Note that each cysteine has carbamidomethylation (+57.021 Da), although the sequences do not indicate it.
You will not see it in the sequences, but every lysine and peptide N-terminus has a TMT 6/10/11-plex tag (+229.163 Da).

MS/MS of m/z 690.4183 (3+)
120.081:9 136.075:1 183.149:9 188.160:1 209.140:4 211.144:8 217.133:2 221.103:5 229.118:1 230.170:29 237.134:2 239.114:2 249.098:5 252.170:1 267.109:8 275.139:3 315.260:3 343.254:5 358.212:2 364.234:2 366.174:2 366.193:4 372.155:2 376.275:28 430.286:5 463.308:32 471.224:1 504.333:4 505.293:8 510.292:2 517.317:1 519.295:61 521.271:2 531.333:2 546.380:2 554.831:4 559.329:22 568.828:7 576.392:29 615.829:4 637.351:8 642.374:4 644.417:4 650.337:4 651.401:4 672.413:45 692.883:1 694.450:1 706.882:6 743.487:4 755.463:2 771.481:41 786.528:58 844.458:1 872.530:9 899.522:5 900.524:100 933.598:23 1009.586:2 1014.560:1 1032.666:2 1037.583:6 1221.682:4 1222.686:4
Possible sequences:
1. LSELVEHVFPLLSK [0.99]
Mods: only the fixed ones
Elemental formula: C92[13C]8H163N19[15N]2O25
Calculated mass: 2068.2338 Da
Error: -0.4 ppm
Explained intensity: 86%
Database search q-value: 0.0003
Observed mass: 2068.233 Da
Annotated peaks:
376.275: y1
463.308: y2
576.392: y3
786.528: y5
933.598: y6
1032.666: y7
343.254: b1
430.286: b2
559.329: b3
672.413: b4
771.481: b5
900.524: b6
1037.583: b7
519.295: b7^2+
568.828: b8^2+
510.292: b7-H2O^2+
315.260: a1
531.333: a3
644.417: a4
743.487: a5
872.530: a6
1009.586: a7
183.149: internal PL-CO
209.140: internal HV-CO
211.144: internal PL
229.118: internal VE
237.134: internal HV
239.114: internal EH-CO
249.098: internal EH-H2O
267.109: internal EH
358.212: internal FPL
366.174: internal VEH
120.081: imm F
230.170: whole tag

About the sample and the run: In terms of species, the sample is from Homo sapiens. Recorded for this sample: material: lung tissue; clinical group: never-smoker lung adenocarcinoma without EGFR or ALK alteration; extract: tryptic peptides, high-pH reversed-phase fraction, global proteome; fraction: 5. Digestion of the proteins employed trypsin. Acquisition: HCD on Q Exactive.